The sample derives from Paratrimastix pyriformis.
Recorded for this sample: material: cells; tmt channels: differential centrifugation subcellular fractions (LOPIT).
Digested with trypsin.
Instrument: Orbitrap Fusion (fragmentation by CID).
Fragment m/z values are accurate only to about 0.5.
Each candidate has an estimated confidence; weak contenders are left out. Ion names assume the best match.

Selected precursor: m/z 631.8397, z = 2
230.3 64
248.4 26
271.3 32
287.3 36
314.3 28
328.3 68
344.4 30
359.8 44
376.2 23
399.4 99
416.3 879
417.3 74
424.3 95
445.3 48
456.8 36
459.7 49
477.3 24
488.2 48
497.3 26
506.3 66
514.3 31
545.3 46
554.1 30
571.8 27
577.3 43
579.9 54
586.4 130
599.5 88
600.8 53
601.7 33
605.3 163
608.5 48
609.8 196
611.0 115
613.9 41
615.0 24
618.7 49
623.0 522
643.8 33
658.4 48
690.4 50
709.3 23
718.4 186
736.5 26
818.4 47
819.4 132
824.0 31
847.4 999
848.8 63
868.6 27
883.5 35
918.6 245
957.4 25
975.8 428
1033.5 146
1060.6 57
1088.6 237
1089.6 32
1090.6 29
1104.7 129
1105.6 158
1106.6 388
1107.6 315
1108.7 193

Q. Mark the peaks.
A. 416.3 [y4]; 545.3 [y5 +E]; 658.4 [y6 +L]; 818.4 [y7 +C(+57.02)]; 287.3 [b1 +(+229.16)-G]; 344.4 [b2 +G]; 445.3 [b3 +T]; 605.3 [b4 +C(+57.02)]; 718.4 [b5 +L]; 847.4 [b6 +E]; 918.6 [b7 +A]; 1088.6 [b9 +GI]; 271.3 [y2-17]; 957.4 [b8-18]; 577.3 [a4]; 690.4 [a5]; 819.4 [a6]; 1060.6 [a9]; 623.0 [precursor-18^2+]; 1089.6 [b9 13C]

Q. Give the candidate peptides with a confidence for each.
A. (+229.16)-GGTC(+57.02)LEAGIR
Estimated probability: 99%

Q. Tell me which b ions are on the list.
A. b1, b2, b3, b4, b5, b6, b7 and b9.